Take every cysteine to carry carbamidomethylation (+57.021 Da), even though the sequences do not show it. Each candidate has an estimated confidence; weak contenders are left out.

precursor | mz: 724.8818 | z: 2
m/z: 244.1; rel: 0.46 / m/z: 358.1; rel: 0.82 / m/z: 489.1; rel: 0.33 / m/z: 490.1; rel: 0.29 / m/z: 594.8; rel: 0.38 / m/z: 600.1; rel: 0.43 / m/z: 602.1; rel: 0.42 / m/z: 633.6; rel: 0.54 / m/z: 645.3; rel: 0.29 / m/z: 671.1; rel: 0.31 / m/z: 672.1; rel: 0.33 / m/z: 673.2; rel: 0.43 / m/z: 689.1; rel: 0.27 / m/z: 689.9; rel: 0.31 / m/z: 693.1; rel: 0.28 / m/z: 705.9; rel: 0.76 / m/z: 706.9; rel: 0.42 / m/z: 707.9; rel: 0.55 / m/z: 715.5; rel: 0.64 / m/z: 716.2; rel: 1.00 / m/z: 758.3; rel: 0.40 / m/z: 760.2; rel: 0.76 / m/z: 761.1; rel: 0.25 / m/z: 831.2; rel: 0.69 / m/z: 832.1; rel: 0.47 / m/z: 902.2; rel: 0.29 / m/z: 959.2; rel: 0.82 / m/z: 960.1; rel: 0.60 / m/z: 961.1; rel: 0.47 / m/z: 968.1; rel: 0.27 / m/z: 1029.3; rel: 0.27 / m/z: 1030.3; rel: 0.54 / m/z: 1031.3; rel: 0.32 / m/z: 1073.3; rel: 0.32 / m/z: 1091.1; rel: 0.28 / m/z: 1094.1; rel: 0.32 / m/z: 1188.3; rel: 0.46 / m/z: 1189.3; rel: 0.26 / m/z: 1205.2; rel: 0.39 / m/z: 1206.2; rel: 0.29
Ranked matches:
  FIGTAGAASALMNPK (0.99)
Molecular formula: C64H105N17O19S
Error: -0.2 ppm
Backbone bonds with an ion: 11 of 14
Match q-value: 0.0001
Measured neutral mass: 1447.749 Da
Order not fixed by the main ion series: F1-I2, G3-T4, P14-K15
Identified fragments: y(2) (244.1); y(3) (358.1); y(4) (489.1); y(5) (602.1); y(6) (673.2); y(7) (760.2); y(8) (831.2); y(9) (902.2); y(10) (959.2); y(11) (1030.3); y(13) (1188.3); y(13)^2 (594.8); b(8) (689.1); b(12) (1091.1); b(13) (1205.2); b(7)-H2O (600.1); b(12)-H2O (1073.3); precursor-H2O^2 (715.5); y(7) 13C (761.1); y(8) 13C (832.1); y(10) 13C (960.1); y(11) 13C (1031.3); y(13) 13C (1189.3); b(13) 13C (1206.2)

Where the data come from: Digestion was done with trypsin. Acquired with CID fragmentation. The fragment scans are low resolution (about ±0.5 m/z).